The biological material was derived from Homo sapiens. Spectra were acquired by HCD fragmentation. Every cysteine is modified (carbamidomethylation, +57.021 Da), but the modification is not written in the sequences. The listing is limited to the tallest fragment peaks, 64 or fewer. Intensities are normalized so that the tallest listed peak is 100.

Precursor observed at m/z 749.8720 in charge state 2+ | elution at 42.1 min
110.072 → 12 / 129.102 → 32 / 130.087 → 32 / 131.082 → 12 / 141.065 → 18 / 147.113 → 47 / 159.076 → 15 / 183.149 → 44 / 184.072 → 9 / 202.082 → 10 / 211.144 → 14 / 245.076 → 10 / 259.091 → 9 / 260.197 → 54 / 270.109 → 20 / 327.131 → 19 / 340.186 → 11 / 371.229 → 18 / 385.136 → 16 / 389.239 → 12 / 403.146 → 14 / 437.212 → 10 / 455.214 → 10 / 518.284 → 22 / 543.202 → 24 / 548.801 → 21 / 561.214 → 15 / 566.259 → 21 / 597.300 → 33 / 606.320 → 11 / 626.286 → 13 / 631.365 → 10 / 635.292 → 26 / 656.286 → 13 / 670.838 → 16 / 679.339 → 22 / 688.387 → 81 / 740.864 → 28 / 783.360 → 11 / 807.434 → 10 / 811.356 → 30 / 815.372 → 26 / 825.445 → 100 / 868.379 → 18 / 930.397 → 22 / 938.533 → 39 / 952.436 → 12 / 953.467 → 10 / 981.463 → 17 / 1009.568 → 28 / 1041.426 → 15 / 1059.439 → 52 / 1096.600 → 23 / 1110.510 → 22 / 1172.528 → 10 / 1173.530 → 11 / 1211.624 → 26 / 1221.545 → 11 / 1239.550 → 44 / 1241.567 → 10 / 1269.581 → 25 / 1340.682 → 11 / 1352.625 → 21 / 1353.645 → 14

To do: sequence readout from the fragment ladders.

The 2+ precursor at m/z 749.8720 corresponds to a neutral mass of 1497.729 Da.

The y series is read from the C-terminus and starts from water plus a proton (19.018):
y1 147.113: +128.095 = K
y2 260.197: +113.084 = L/I
y3 389.239: +129.042 = E
y4 518.284: +129.045 = E
y5 631.365: +113.081 = L/I
y6 688.387: +57.022 = G
y7 825.445: +137.058 = H
y8 938.533: +113.088 = L/I
y9 1009.568: +71.035 = A
y10 1096.600: +87.032 = S
y11 1211.624: +115.024 = D
The whole peptide (MH+) lies 287.11 above the last y ion, matching possibly T + W

b series, N-terminal residue first, counted from a proton (1.007):
b2 159.076: +158.069 = possibly A + S, or G + T
b4 403.146: +244.070 = possibly D + E, or M(+15.99) + P
b6 561.214: +158.068 = possibly A + S, or G + T
b8 811.356: +250.142 = possibly H + L/I
b9 868.379: +57.023 = G
b10 981.463: +113.084 = L/I
b11 1110.510: +129.047 = E
b12 1239.550: +129.040 = E
b13 1352.625: +113.075 = L/I
From: last b ion; to: whole peptide (MH+ - H2O); difference: 128.10 = K

Given the precursor mass, the b ion at 159.076 and the y ion at 1211.624 break bonds that are 129.04 apart: E

These steps get as far as [158.069]EDSALHGLEELK, leaving the gaps open. L stands for leucine or isoleucine, which have the same mass.

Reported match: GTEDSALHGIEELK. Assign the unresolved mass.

158.069: GT, 158.069 by calculation
Total: 1497.731 Da calculated, 1497.729 Da from the precursor.

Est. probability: 0.99
Peak identities: H immonium 110.072 | y(1)-H2O 129.102 | y(1)-NH3 130.087 | a(2) 131.082 | b(2)-H2O 141.065 | y(1) 147.113 | b(2) 159.076 | ED internal 245.076 | EE internal 259.091 | y(2) 260.197 | b(3)-H2O 270.109 | y(3)-H2O 371.229 | b(4)-H2O 385.136 | y(3) 389.239 | b(4) 403.146 | HGIE internal 437.212 | y(4) 518.284 | b(6)-H2O 543.202 | y(10)++ 548.801 | b(6) 561.214 | y(11)++ 606.320 | y(5) 631.365 | b(7)-H2O 656.286 | y(12)++ 670.838 | y(6) 688.387 | parent-H2O++ 740.864 | a(8) 783.360 | y(7)-H2O 807.434 | b(8) 811.356 | y(7) 825.445 | b(9) 868.379 | y(8) 938.533 | a(10) 953.467 | b(10) 981.463 | y(9) 1009.568 | y(10) 1096.600 | b(11) 1110.510 | y(11) 1211.624 | b(12)-H2O 1221.545 | b(12) 1239.550 | b(13) 1352.625